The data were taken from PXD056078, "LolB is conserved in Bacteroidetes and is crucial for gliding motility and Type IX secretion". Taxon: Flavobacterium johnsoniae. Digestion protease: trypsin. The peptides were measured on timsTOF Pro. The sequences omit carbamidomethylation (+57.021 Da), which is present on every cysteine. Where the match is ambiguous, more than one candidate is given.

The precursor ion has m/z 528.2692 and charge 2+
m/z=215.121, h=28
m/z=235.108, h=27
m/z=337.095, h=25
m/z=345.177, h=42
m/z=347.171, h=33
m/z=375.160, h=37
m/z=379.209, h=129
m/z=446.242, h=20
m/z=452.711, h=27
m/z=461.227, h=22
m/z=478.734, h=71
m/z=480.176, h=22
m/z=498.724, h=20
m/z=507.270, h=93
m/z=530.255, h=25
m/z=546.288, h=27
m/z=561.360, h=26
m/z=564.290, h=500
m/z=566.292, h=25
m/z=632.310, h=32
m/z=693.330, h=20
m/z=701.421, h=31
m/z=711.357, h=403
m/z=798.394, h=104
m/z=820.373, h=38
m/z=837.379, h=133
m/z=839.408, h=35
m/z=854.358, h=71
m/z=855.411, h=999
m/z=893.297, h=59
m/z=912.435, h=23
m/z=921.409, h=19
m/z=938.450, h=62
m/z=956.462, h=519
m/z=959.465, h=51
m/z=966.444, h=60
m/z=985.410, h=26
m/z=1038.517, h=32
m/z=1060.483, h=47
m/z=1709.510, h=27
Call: VTGSFGQGFR 0.99
Modified residues: none | Intensity explained: 74% | Bonds covered: 7 of 9 | Peptide ends: one end was not made by the enzyme
Interpreted peaks: 379.209 [y3] | 507.270 [y4] | 564.290 [y5] | 711.357 [y6] | 798.394 [y7] | 855.411 [y8] | 956.462 [y9] | 478.734 [y9^2] | 345.177 [b4] | 938.450 [y9-H2O] | 235.108 [internal-SF]